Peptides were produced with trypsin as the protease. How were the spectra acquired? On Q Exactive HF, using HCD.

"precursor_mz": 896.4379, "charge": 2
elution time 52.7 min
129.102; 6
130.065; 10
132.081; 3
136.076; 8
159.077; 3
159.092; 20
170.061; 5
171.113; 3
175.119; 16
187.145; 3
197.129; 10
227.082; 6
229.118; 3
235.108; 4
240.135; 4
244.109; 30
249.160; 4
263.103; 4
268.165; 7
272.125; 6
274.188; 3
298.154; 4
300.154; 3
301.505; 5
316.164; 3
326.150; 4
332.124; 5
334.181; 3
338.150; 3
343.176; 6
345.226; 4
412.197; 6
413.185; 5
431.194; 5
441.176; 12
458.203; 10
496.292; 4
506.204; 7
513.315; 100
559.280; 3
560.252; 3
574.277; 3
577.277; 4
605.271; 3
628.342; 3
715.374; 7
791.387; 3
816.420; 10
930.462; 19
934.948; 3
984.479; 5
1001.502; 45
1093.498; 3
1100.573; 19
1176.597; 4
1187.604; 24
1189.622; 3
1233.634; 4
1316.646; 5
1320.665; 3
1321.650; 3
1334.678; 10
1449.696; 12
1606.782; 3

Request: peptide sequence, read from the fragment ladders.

The precursor ion (m/z 896.4379, charge 2+) has a neutral mass of 1790.861 Da.

y series (read from the C-terminus; start 19.018, water plus a proton):
y1 175.119: +156.101 = R
y2 274.188: +99.069 = V
y3 345.226: +71.038 = A
y5 513.315: +168.089 = a gap (could be A + P, in either order)
y6 628.342: +115.027 = D
y7 715.374: +87.032 = S
y8 816.420: +101.046 = T
y9 930.462: +114.042 = N
y10 1001.502: +71.040 = A
y11 1100.573: +99.071 = V
y12 1187.604: +87.031 = S
y13 1334.678: +147.074 = F
y14 1449.696: +115.018 = D
MH+ minus the last y ion: 342.17 = a gap (could be R + W, in either order)

b ladder from the N-terminus, baseline proton = 1.007:
b2 244.109: +243.102 = a gap (could be D + Q, or E + N, or G + W, in either order)
b3 343.176: +99.067 = V
b4 458.203: +115.027 = D
b5 605.271: +147.068 = F

So far the sequence reads [243.102]VDFSVANTSD[168.089]AVR, with masses in place of the unread parts.

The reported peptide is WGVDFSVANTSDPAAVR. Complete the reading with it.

WG weighs 243.101, for the gap of 243.102.
PA weighs 168.090, for the gap of 168.089.
Calculated mass 1790.859 Da; observed 1790.861 Da.

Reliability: 99%
Peak identities: 513.315 y5+, 1001.502 y10+, 244.109 b2+, 1187.604 y12+, 159.092 imm(W), 1100.573 y11+, 930.462 y9+, 175.119 y1+, 1449.696 y14+, 458.203 b4+, 816.420 y8+, 1334.678 y13+, 715.374 y7+, 272.125 int(GVD), 343.176 b3+, 984.479 y10-NH3+, 496.292 y5-NH3+, 263.103 int(DF), 345.226 y3+, 240.135 int(PAA), 577.277 a5+, 235.108 int(FS), 274.188 y2+, 628.342 y6+, 171.113 int(VA), 605.271 b5+